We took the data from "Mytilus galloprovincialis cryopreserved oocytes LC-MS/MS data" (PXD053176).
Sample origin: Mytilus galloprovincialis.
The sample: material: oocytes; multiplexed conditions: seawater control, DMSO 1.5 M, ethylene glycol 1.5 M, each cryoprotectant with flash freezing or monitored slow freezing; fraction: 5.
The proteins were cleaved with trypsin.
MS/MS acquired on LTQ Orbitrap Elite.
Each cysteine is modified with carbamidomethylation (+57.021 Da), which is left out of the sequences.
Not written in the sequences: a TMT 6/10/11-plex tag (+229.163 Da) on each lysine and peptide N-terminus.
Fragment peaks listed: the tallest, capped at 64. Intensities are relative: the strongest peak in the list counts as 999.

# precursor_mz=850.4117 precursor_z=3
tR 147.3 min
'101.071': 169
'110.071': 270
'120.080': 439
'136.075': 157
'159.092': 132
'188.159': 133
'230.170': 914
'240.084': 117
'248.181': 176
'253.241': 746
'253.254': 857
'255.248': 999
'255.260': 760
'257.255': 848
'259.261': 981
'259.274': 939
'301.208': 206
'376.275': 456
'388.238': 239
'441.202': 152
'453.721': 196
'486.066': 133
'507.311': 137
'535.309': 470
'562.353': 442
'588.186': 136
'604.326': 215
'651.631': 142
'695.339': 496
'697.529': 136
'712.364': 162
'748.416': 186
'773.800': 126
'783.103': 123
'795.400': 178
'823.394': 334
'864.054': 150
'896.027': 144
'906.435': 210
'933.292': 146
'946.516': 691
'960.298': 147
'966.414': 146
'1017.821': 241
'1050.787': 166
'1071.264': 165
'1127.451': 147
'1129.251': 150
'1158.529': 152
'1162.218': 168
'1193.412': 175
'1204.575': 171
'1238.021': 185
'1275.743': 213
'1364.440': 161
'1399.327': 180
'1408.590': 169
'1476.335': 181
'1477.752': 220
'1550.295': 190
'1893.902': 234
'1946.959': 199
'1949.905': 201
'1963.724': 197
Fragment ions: 376.275 -> y1; 562.353 -> y2; 748.416 -> y4; 946.516 -> y6; 301.208 -> b1; 388.238 -> b2; 535.309 -> b3; 695.339 -> b4; 823.394 -> b5; 906.435 -> b6-H2O; 507.311 -> a3; 795.400 -> a5; 101.071 -> Imm-Q; 120.080 -> Imm-F; 159.092 -> Imm-W; 230.170 -> whole tag
Matches: {"ASFCQTFSEMNAPTGEWK": "confident, 99%"}
Elemental formula: C107[13C]8H171N25[15N]2O34S2
Calculated monoisotopic mass: 2548.2132 Da
Precursor error: +0.0 ppm
Intensity explained: 30%
Bond coverage: 9 of 17
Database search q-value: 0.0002
Protein match: Cytochrome c oxidase subunit 4 (G5D8W4)
Organism: Mytilus galloprovincialis
Measured neutral mass: 2548.213 Da
Order taken from the database: T6-A12, P13-T14, G15-E16